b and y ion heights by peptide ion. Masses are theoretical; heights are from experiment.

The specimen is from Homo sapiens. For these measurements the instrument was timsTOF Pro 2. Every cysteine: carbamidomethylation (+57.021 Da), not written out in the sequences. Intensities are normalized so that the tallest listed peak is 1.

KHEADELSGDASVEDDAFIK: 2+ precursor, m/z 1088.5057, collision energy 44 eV
<peak mz="266.161" i="0.85"/> (b2)
<peak mz="478.302" i="0.25"/> (y4)
<peak mz="710.310" i="0.27"/> (b6)
<peak mz="823.394" i="1.00"/> (b7)
<peak mz="837.399" i="0.70"/> (y7)

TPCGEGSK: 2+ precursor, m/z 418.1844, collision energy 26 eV
<peak mz="199.108" i="0.05"/> (b2)
<peak mz="291.166" i="0.11"/> (y3)
<peak mz="359.138" i="0.09"/> (b3)
<peak mz="416.160" i="0.08"/> (b4)
<peak mz="420.209" i="0.02"/> (y4)
<peak mz="477.230" i="0.32"/> (y5)
<peak mz="545.202" i="0.05"/> (b5)
<peak mz="602.224" i="0.12"/> (b6)
<peak mz="637.261" i="1.00"/> (y6)
<peak mz="689.256" i="0.09"/> (b7)
<peak mz="734.314" i="0.32"/> (y7)

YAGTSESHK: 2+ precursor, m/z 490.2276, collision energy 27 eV
<peak mz="371.204" i="0.47"/> (y3)
<peak mz="688.326" i="0.49"/> (y6)
<peak mz="745.348" i="0.95"/> (y7)
<peak mz="816.385" i="1.00"/> (y8)
<peak mz="833.342" i="0.51"/> (b8)

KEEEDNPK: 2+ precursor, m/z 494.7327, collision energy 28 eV
<peak mz="244.166" i="0.33"/> (y2)
<peak mz="358.208" i="0.95"/> (y3)
<peak mz="387.187" i="0.40"/> (b3)
<peak mz="473.235" i="0.35"/> (y4)
<peak mz="602.278" i="1.00"/> (y5)
<peak mz="631.257" i="0.87"/> (b5)
<peak mz="731.321" i="0.78"/> (y6)
<peak mz="745.300" i="0.17"/> (b6)
<peak mz="842.353" i="0.37"/> (b7)
<peak mz="860.363" i="0.78"/> (y7)

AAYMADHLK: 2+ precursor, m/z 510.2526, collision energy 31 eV
<peak mz="260.197" i="0.18"/> (y2)
<peak mz="306.145" i="0.30"/> (b3)
<peak mz="397.256" i="0.84"/> (y3)
<peak mz="437.185" i="0.32"/> (b4)
<peak mz="512.283" i="0.37"/> (y4)
<peak mz="583.320" i="1.00"/> (y5)
<peak mz="714.360" i="0.73"/> (y6)
<peak mz="760.308" i="0.06"/> (b7)
<peak mz="873.392" i="0.38"/> (b8)
<peak mz="877.424" i="0.51"/> (y7)
<peak mz="948.461" i="0.16"/> (y8)